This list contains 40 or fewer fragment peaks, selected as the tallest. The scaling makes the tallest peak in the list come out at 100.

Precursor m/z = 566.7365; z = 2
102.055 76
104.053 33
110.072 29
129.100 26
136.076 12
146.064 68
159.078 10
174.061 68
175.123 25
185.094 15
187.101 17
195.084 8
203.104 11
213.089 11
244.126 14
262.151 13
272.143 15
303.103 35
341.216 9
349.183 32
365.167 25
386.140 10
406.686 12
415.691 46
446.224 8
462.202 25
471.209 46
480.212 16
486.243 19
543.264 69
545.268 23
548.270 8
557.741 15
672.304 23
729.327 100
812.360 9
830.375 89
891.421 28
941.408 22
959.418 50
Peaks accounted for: {"immonium E": 102.055, "immonium M": 104.053, "immonium H": 110.072, "a1": 146.064, "b1": 174.061, "y2": 262.151, "b2": 303.103, "y3": 349.183, "y7 2+": 365.167, "b3-H2O": 386.140, "y8-H2O 2+": 406.686, "y8 2+": 415.691, "y9-H2O 2+": 471.209, "y9 2+": 480.212, "y4": 486.243, "y5": 543.264, "y6": 672.304, "y7": 729.327, "y8-H2O": 812.360, "y8": 830.375, "y9-H2O": 941.408, "y9": 959.418}
Candidate: [+42.0106]-METGEGHSSR - very strong, 99%
Modifications: acetylation on the N-terminus; Error: -2.7 ppm; Share of listed intensity explained: 76%; Cleavages seen: 8 of 9; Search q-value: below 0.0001; Source protein: Synaptopodin (SYNPO, A0A8V0YQQ2); Organism: Gallus gallus; Order taken from the database: S9-R10

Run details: Sample: Gallus gallus. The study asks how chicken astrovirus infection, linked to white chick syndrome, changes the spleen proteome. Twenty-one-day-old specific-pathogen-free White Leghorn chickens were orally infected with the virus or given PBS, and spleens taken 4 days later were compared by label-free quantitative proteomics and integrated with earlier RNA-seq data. The peptides result from digestion with trypsin. Acquired on Q Exactive.